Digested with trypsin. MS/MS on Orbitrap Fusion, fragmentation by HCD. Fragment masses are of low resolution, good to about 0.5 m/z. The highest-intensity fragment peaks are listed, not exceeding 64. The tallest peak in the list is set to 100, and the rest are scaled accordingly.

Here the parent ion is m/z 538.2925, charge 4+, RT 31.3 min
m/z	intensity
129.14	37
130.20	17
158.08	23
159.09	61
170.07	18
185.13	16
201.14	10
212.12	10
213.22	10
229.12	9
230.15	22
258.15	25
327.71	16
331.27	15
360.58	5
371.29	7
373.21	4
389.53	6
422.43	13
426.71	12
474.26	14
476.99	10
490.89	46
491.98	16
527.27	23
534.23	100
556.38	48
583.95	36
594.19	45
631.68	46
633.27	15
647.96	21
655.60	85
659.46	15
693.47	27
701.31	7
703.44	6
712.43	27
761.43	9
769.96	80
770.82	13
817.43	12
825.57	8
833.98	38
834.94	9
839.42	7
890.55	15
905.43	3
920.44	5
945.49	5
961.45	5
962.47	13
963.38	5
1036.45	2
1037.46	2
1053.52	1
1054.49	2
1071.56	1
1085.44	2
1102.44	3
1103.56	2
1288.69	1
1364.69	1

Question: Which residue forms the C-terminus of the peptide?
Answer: The residue is arginine (R).

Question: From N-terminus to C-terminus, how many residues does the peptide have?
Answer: 18 amino acid residues.

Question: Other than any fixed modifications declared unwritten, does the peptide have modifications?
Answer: No reportable modification.

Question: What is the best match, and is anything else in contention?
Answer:
* WALLKDEQSVHQIAAERR, probability 99%

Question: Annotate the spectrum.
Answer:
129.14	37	n/a
130.20	17	n/a
158.08	23	y1-NH3
159.09	61	imm. W
170.07	18	n/a
185.13	16	n/a
201.14	10	n/a
212.12	10	n/a
213.22	10	n/a
229.12	9	n/a
230.15	22	a2
258.15	25	b2
327.71	16	n/a
331.27	15	y2
360.58	5	y9^3
371.29	7	b3
373.21	4	n/a
389.53	6	y10^3
422.43	13	y7^2
426.71	12	n/a
474.26	14	n/a
476.99	10	n/a
490.89	46	y8^2
491.98	16	n/a
527.27	23	b9-H2O^2
534.23	100	parent-H2O^4
556.38	48	y14^3
583.95	36	y10^2
594.19	45	y15^3
631.68	46	y16^3
633.27	15	n/a
647.96	21	y11^2
655.60	85	y17^3
659.46	15	b17^3
693.47	27	n/a
701.31	7	n/a
703.44	6	y12-H2O^2
712.43	27	y12^2
761.43	9	n/a
769.96	80	y13^2
770.82	13	n/a
817.43	12	n/a
825.57	8	n/a
833.98	38	y14^2
834.94	9	n/a
839.42	7	b7-NH3
890.55	15	y15^2
905.43	3	n/a
920.44	5	n/a
945.49	5	n/a
961.45	5	n/a
962.47	13	y8-H2O
963.38	5	y8-H2O 13C
1036.45	2	n/a
1037.46	2	n/a
1053.52	1	n/a
1054.49	2	b9-NH3
1071.56	1	b9
1085.44	2	n/a
1102.44	3	n/a
1103.56	2	n/a
1288.69	1	n/a
1364.69	1	n/a

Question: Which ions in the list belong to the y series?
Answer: y2, y7, y8, y9, y10, y11, y12, y13, y14, y15, y16 and y17.